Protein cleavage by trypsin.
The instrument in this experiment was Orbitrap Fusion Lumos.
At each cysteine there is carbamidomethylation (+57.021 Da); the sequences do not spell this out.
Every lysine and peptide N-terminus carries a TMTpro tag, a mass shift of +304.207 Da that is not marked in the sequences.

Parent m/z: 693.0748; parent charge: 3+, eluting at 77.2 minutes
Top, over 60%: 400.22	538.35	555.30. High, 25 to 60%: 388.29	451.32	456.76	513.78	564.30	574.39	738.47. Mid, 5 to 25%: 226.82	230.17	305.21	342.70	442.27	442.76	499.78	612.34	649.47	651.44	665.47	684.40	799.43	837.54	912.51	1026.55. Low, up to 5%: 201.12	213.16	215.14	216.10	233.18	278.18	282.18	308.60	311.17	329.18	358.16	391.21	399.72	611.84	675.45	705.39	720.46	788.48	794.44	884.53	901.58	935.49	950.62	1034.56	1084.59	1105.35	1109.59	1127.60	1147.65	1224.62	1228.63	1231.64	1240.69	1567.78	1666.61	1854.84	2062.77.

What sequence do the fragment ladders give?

Precursor record: m/z 693.0748 | charge 3+ | neutral mass 2076.203 Da.

y ions: C-terminus first, starting mass water plus a proton (19.018):
y1 451.32: +432.30 = K(+304.21)
y2 538.35: +87.03 = S
y3 651.44: +113.09 = L/I
y4 738.47: +87.03 = S
y5 837.54: +99.07 = V
y6 950.62: +113.08 = L/I
Final y -> MH+: 1126.59 = an open gap

Reading the b ions from the N-terminus, with a proton (1.007) as the start:
b1 442.27: +441.26 = H with the terminal +304.21
b3 684.40: +242.13 = a gap that could be E + L/I
b4 799.43: +115.03 = D
b5 912.51: +113.08 = L/I
b6 1026.55: +114.04 = N
b7 1127.60: +101.05 = T
b8 1240.69: +113.09 = L/I

Combined: H<gap 242.13>DLNTLVSLSK. These steps give only the mass of each gap. Read L as L or I.

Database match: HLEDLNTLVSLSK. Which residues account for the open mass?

The gap of 242.13 is LE, calculated 242.127.
Peptide mass: 2076.208 Da (calculated).

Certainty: high, 99%
Peaks accounted for:
mz,ion
201.12,internal SL
213.16,internal LV
215.14,internal TL
216.10,internal NT
278.18,b2(2+)
305.21,tag ion
311.17,internal LNT-H2O
329.18,internal LNT
342.70,b3(2+)
358.16,internal LED
391.21,b4-H2O(2+)
400.22,b4(2+)
442.27,b1
451.32,y1
456.76,b5(2+)
513.78,b6(2+)
538.35,y2
555.30,b7-H2O(2+)
564.30,b7(2+)
611.84,b8-H2O(2+)
612.34,b8-H2O(2+) 13C
651.44,y3
684.40,b3
720.46,y4-H2O
738.47,y4
799.43,b4
837.54,y5
912.51,b5
950.62,y6
1026.55,b6
1109.59,b7-H2O
1127.60,b7
1240.69,b8